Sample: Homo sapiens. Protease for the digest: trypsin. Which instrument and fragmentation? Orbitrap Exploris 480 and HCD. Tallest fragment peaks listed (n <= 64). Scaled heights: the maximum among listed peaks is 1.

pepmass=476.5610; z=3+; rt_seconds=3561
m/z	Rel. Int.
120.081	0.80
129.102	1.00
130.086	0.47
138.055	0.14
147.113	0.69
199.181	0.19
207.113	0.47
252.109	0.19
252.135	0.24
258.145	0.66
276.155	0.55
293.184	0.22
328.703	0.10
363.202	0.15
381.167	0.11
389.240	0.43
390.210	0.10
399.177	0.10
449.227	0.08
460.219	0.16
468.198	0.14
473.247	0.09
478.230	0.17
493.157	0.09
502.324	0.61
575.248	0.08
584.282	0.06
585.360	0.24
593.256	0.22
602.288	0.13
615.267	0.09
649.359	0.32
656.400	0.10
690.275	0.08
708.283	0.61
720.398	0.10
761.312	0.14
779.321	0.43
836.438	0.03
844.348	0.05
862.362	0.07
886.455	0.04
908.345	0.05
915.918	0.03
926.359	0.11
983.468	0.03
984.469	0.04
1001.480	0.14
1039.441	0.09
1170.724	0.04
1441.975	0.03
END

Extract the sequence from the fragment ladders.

Since the precursor at m/z 476.5610 has charge 3+, its neutral mass is 1426.661 Da.

In the y series, reading runs from the C-terminus and begins at water plus a proton (19.018):
y1 147.113: +128.095 = K
y2 276.155: +129.042 = E
y3 389.240: +113.085 = L/I
y4 502.324: +113.084 = L/I
y5 649.359: +147.035 = M(+15.99)
y6 720.398: +71.039 = A
Spacing between the final y ion and MH+: 707.27 = a gap (residues unknown)

b-ion ladder, read starting at the N-terminus, from a single proton (1.007):
b? 363.202: +362.195 = a gap (residues unknown)
b? 478.230: +115.028 = perhaps D
b? 593.256: +115.026 = D
b? 708.283: +115.027 = D
b? 779.321: +71.038 = A
b? 926.359: +147.038 = M(+15.99)
b? 1039.441: +113.082 = L/I
From the last b ion up to MH+ less water: 370.22 = a gap (residues unknown)

What the steps support is <362.195><115.028>DDAM(ox)LLEK; they leave the rest open. Each L may be isoleucine.

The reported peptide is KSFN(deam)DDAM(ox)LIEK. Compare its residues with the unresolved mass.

362.195 Da is KSF, whose residues add up to 362.195.
115.028 Da is N(deam), whose residues add up to 115.027.
Whole peptide: calculated 1426.665 Da, measured 1426.661.

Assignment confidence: 0.99
Peak assignments: {"imm(F)": 120.081, "y1-H2O": 129.102, "y1-NH3": 130.086, "y1": 147.113, "y2-H2O": 258.145, "y2": 276.155, "b3": 363.202, "y3": 389.240, "b4-H2O": 460.219, "b4": 478.230, "int(FN(deam)DD)": 493.157, "y4": 502.324, "b5-H2O": 575.248, "y5-CH4SO": 585.360, "b5": 593.256, "y5": 649.359, "y6-CH4SO": 656.400, "b6-H2O": 690.275, "b6": 708.283, "y6": 720.398, "b7-H2O": 761.312, "b7": 779.321, "b8-CH4SO": 862.362, "y8-CH4SO": 886.455, "b8-H2O": 908.345, "b8": 926.359, "y9-CH4SO": 1001.480, "b9": 1039.441}